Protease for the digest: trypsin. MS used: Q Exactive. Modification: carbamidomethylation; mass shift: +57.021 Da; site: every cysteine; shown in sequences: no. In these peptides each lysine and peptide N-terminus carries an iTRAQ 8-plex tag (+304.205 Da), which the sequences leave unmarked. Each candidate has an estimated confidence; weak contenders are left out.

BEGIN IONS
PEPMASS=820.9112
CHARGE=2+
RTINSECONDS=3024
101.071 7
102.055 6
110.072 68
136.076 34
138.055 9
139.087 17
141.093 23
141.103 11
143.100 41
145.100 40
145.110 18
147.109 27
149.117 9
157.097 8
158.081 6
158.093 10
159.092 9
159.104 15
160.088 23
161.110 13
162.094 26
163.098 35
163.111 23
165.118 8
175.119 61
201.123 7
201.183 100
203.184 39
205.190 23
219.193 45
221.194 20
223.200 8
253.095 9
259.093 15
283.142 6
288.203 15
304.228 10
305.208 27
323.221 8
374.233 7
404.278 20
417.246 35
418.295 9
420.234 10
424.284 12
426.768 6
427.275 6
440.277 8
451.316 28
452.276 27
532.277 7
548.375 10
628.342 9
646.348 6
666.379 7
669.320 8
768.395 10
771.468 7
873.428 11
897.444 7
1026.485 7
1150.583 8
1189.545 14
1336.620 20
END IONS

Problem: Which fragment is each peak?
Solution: 175.119 y1 +R | 417.246 y3 +LE | 532.277 y4 +D | 768.395 y6 +VH | 897.444 y7 +E | 1026.485 y8 +E | 1189.545 y9 +Y | 452.276 b1 +F | 873.428 b4 +YEE | 158.093 y1-NH3 | 424.284 a1 | 102.055 imm E | 110.072 imm H | 136.076 imm Y

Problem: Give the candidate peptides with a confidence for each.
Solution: FYEEVHDLER (confidence 0.99)